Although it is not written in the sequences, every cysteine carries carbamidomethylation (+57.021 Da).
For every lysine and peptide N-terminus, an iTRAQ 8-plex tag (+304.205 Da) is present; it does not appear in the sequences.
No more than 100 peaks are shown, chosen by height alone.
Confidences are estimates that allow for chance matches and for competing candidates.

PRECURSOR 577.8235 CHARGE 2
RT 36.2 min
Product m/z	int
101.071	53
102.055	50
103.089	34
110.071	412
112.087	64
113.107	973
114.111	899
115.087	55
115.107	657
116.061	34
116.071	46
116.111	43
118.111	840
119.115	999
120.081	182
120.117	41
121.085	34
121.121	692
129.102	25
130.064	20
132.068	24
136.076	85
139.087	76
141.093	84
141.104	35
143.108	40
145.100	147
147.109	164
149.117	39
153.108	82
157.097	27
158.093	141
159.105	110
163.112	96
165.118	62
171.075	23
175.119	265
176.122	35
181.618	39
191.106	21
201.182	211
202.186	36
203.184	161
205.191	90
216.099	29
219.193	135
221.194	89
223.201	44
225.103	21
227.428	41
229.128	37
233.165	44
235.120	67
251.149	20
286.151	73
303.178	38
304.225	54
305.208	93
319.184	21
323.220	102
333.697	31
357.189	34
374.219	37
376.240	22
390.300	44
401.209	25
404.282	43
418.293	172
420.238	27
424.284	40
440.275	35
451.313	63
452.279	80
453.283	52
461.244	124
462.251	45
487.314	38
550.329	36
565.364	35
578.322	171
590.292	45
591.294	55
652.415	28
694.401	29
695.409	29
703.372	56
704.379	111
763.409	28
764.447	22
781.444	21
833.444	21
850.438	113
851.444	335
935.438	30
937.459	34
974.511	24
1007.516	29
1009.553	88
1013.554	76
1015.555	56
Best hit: FLESAGAR - 99%
PTMs: only the fixed ones
Elemental formula: C44[13C]7H83N14[15N]O15
Precursor mass error: -6.4 ppm
Share of listed intensity explained: 56%
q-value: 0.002
Observed mass: 1153.632 Da
Order not fixed by the main ion series: G6-A7
Marked peaks:
| m/z | ion |
|---|---|
| 102.06 | imm E |
| 112.09 | imm R-NH3 |
| 113.11 | tag reporter |
| 114.11 | tag reporter |
| 115.11 | tag reporter |
| 116.11 | tag reporter |
| 118.11 | tag reporter |
| 119.12 | tag reporter |
| 120.12 | tag reporter |
| 121.12 | tag reporter |
| 158.09 | y1-NH3 |
| 175.12 | y1 |
| 176.12 | y1 isotope |
| 229.13 | y2-NH3 |
| 286.15 | y3-NH3 |
| 303.18 | y3 |
| 357.19 | y4-NH3 |
| 374.22 | y4 |
| 424.28 | a1 |
| 452.28 | b1 |
| 453.28 | b1 isotope |
| 461.24 | y5 |
| 462.25 | y5 isotope |
| 565.36 | b2 |
| 590.29 | y6 |
| 694.40 | b3 |
| 703.37 | y7 |
| 781.44 | b4 |

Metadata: The sample under study is from Capra hircus. Conditions of this sample: strain: Anhui white goat; material: ovary; itraq mix: prepubertal and pubertal ovaries. Digested with trypsin. Acquired on Q Exactive HF.